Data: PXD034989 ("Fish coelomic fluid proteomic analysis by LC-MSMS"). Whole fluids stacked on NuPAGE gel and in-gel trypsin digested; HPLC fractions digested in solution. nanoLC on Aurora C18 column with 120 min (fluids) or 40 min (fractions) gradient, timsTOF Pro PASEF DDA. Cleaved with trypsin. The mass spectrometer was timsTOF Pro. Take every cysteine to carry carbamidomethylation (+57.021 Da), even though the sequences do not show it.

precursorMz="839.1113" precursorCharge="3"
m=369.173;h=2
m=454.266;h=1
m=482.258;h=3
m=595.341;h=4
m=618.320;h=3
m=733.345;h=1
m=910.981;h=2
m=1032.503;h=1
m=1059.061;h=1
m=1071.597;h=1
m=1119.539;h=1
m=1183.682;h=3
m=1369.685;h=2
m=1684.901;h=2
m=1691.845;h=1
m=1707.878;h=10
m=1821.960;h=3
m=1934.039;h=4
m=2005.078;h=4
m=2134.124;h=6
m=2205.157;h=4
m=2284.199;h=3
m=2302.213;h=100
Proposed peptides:
1. NVPAEALLPLQHLSWLDLSENR | 99%
PTMs: none
Theoretical neutral mass: 2514.3231 Da
Precursor error: -4.4 ppm
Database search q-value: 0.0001
Observed mass: 2514.312 Da
Residues the ladder does not order: N1-V2, P9-Q11, H12-L13, W15-L16, L18-R22
Interpreted peaks: 369.173: internal-PAEA; 482.258: internal-PAEAL; 595.341: internal-PAEALL; 618.320: y_5; 733.345: y_6; 910.981: y_15++; 1032.503: y_8; 1059.061: y_18-NH3++; 1119.539: y_9; 1369.685: y_11; 1707.878: y_14; 1934.039: y_16; 2005.078: y_17; 2134.124: y_18; 2205.157: y_19; 2284.199: y_20-H2O; 2302.213: y_20